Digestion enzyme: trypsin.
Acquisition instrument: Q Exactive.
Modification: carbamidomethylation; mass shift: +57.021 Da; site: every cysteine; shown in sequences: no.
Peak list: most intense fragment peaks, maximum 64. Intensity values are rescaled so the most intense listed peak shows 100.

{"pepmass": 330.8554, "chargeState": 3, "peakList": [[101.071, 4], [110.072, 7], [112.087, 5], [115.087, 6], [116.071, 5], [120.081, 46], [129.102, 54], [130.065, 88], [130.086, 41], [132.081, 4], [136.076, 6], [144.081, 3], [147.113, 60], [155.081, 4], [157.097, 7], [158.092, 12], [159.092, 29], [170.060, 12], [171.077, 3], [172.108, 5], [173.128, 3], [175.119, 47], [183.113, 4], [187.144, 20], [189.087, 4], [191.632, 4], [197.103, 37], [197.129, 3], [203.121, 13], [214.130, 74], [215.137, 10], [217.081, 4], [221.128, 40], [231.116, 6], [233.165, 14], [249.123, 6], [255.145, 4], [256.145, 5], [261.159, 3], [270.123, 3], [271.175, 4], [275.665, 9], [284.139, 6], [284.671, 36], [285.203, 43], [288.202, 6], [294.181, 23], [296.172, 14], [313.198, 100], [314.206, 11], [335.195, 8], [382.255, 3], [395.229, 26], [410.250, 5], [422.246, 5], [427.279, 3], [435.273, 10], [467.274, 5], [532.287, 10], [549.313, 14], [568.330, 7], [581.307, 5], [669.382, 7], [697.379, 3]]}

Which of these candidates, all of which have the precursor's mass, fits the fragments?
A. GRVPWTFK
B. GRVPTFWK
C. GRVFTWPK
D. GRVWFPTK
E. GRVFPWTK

GRVPWTFK, listed as A.

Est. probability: 99%
Assigned peaks: 313.198 -> b3, 214.130 -> b2, 147.113 -> y1, 129.102 -> y1-H2O, 120.081 -> imm. F, 285.203 -> a3, 130.086 -> y1-NH3, 221.128 -> int(TF-CO), 197.103 -> b2-NH3, 159.092 -> imm. W, 395.229 -> y3, 294.181 -> y2, 296.172 -> b3-NH3, 669.382 -> a6, 284.139 -> int(PW), 249.123 -> int(TF), 410.250 -> b4, 467.274 -> y7^2, 256.145 -> int(PW-CO), 112.087 -> imm. R-NH3, 581.307 -> y4, 382.255 -> a4, 197.129 -> int(VP), 697.379 -> b6